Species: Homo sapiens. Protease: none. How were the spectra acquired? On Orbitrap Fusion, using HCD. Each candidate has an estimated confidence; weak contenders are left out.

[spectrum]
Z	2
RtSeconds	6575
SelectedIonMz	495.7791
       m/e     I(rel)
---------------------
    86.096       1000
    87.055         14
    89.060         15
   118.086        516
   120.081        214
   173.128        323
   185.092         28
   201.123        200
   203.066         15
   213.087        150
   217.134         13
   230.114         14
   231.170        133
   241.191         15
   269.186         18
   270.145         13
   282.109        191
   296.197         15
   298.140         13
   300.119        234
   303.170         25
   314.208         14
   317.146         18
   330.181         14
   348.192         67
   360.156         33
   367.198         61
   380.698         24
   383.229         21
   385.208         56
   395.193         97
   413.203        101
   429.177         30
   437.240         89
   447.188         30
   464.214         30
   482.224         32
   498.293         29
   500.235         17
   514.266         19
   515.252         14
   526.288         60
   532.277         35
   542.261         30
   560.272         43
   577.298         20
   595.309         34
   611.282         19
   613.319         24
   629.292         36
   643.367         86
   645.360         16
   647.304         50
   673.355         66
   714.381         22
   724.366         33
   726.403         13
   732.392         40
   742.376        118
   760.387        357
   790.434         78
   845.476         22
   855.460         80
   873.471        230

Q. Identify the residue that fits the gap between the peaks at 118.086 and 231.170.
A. They sit 113.084 apart, and that matches leucine or isoleucine (L/I) (residue mass 113.084).

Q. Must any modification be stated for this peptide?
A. No.

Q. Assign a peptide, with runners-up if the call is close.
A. SLFPDSLIV
Confidence in the match: 0.99
Competing matches: none close

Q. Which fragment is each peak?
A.
y1: 118.086
y2: 231.170
y6: 643.367
y7: 790.434
b2: 201.123
b3: 348.192
b5: 560.272
b6: 647.304
b7: 760.387
b8: 873.471
b3-18: 330.181
b5-18: 542.261
b6-18: 629.292
b7-18: 742.376
b8-18: 855.460
a2: 173.128
a5: 532.277
a7: 732.392
a8: 845.476
internal PD-28: 185.092
internal DS: 203.066
internal PD: 213.087
internal PDS-18: 282.109
internal SLI-18: 296.197
internal PDS: 300.119
internal SLI: 314.208
internal FPD: 360.156
internal PDSL: 413.203
internal FPDS: 447.188
internal PDSLI: 526.288
immonium L/I: 86.096
immonium F: 120.081